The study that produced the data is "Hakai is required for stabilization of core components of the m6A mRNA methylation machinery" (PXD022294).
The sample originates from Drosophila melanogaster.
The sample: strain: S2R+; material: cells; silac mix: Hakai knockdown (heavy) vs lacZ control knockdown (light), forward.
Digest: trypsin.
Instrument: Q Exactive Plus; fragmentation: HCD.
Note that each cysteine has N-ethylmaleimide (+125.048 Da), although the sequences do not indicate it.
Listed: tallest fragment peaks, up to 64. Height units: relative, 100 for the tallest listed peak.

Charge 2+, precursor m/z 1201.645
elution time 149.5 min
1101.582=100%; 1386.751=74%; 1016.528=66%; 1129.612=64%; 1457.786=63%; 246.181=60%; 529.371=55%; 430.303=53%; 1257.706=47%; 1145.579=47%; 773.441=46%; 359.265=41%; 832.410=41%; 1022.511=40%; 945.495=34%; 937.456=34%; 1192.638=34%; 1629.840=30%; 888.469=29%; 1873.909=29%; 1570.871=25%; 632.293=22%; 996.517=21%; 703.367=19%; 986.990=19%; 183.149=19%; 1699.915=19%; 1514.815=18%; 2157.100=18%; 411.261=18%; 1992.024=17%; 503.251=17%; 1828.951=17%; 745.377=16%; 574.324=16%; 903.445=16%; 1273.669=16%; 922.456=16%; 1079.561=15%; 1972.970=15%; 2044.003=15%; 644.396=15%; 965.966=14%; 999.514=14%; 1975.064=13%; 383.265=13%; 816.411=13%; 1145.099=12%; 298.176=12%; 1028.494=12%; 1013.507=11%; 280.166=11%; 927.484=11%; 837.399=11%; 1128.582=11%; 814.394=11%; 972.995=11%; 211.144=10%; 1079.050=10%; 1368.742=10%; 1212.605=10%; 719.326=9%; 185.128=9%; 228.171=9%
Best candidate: LSPIYEELAEKLQDEDVAIVK
Reliability: 0.99
Formula: C108H176N24O37 | Monoisotopic mass: 2401.2628 Da
Peak identities: 246.181 (y2) | 359.265 (y3) | 430.303 (y4) | 529.371 (y5) | 644.396 (y6) | 773.441 (y7) | 888.469 (y8) | 1129.612 (y10) | 1257.706 (y11) | 1457.786 (y13) | 1570.871 (y14) | 1699.915 (y15) | 1828.951 (y16) | 1992.024 (y17) | 996.517 (y17(2+)) | 1101.582 (y19(2+)) | 1145.099 (y20(2+)) | 298.176 (b3) | 411.261 (b4) | 574.324 (b5) | 703.367 (b6) | 832.410 (b7) | 945.495 (b8) | 1016.528 (b9) | 1145.579 (b10) | 1273.669 (b11) | 1386.751 (b12) | 1514.815 (b13) | 1629.840 (b14) | 1873.909 (b16) | 937.456 (b16(2+)) | 1972.970 (b17) | 986.990 (b17(2+)) | 2044.003 (b18) | 1022.511 (b18(2+)) | 2157.100 (b19) | 1079.050 (b19(2+)) | 1128.582 (b20(2+)) | 228.171 (y2-H2O) | 280.166 (b3-H2O) | 814.394 (b7-H2O) | 927.484 (b8-H2O) | 1368.742 (b12-H2O) | 1013.507 (b18-H2O(2+)) | 383.265 (a4) | 1192.638 (precursor-H2O(2+)) | 183.149 (int. PI-CO) | 185.128 (int. LA) | 211.144 (int. PI) | 503.251 (int. PIYE) | 632.293 (int. PIYEE) | 745.377 (int. PIYEEL)